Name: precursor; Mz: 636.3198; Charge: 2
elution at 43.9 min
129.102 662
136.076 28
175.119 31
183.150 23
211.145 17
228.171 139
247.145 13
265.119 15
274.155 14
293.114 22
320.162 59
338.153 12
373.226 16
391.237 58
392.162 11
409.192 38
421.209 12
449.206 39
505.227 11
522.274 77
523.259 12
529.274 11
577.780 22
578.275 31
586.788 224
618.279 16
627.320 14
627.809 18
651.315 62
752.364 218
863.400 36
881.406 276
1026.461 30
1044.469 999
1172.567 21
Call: VKYETELAM(diox)R [fairly high, 90%]
Formula: C54H90N14O19S
Precursor error: +1.8 ppm
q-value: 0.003
Source protein: Keratin, type I cytoskeletal 18 (KRT18, P05783)
Location: 166-175
Organism: Homo sapiens
Peak labels: imm(Y) = 136.08; y1 = 175.12; b2-NH3 = 211.15; b2 = 228.17; YE-CO internal = 265.12; YE internal = 293.11; y2 = 338.15; b3-H2O = 373.23; b3 = 391.24; y3-NH3 = 392.16; y3 = 409.19; KYE internal = 421.21; y4 = 522.27; y9-H2O^2 = 577.78; y9-NH3^2 = 578.28; y9^2 = 586.79; prec-H2O^2 = 627.32; prec-NH3^2 = 627.81; y5 = 651.32; y6 = 752.36; y7-H2O = 863.40; y7 = 881.41; y8-H2O = 1026.46; y8 = 1044.47; y9 = 1172.57

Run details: The analysed material came from Homo sapiens. The sample: strain: Caco2; material: cell lysate immunoprecipitate. Digest: trypsin. The fragmentation method was HCD, and the measurements were made on Q Exactive HF.